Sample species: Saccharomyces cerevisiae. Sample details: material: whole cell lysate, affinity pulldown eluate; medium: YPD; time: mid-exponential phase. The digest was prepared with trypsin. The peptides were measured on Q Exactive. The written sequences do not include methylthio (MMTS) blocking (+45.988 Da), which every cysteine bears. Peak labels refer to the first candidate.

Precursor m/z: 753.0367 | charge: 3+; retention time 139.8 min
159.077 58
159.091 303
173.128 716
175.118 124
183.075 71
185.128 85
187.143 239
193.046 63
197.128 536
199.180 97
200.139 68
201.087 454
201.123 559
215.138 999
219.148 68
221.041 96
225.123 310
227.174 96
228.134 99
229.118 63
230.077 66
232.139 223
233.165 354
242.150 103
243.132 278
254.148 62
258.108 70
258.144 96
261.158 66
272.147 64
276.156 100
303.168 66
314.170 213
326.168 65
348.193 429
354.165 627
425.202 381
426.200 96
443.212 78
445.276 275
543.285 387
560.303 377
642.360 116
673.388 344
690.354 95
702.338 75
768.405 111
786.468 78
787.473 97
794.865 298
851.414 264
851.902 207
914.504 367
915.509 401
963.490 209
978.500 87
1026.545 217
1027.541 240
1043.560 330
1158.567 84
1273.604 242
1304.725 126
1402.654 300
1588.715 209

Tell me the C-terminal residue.
Lysine (K).

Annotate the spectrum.
a2 at 215.14; b3-H2O at 354.17; y7 isotope at 915.51; b4-H2O at 425.20; y7 at 914.50; y8 at 1043.56; b2-H2O at 225.12; imm W at 159.09; y11 at 1402.65; y12++ at 794.87; b2 at 243.13; y13++ at 851.41; y10 at 1273.60; IEA internal at 314.17; y12 at 1588.72; PKNLWE internal at 768.41; y2 at 276.16; y2-H2O at 258.14; y9 at 1158.57; b4 at 443.21

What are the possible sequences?
  EIEAIIWEDDEPKNLWEK | high, 99%